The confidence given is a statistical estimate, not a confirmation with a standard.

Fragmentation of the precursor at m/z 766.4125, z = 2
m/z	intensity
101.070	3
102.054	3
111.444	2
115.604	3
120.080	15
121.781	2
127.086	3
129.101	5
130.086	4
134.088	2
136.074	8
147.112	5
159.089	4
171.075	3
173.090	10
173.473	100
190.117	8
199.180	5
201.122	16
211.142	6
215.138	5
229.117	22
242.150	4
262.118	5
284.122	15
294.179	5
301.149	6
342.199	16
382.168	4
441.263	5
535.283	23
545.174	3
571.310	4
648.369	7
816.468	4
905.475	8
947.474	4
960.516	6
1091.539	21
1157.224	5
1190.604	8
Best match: DLIVWEQLPGSFK (confidence 0.99)
Modifications: none
Bonds covered: 8 of 12
Observed mass: 1530.810 Da
Order not shown by the fragments: D1-L2, E6-Q7, P9-S11
Explained peaks:
  535.283 y5
  229.117 b2
  1091.539 y9
  201.122 a2
  342.199 b3
  120.080 imm F
  1190.604 y10
  905.475 y8
  648.369 y6
  211.142 internal-LP
  147.112 y1
  441.263 b4
  129.101 y1-H2O
  294.179 y2
  159.089 imm W
  242.150 internal-QL
  130.086 y1-NH3
  102.054 imm E
  101.070 imm Q

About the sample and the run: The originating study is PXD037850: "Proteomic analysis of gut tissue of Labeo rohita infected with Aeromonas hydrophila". Sample species: Labeo rohita. Conditions of this sample: material: intestine tissue; treatment: vehicle (PBS injection); time: 48 hours post infection. The protease here was trypsin. The mass spectrometer used was Orbitrap Fusion, with HCD as the fragmentation method.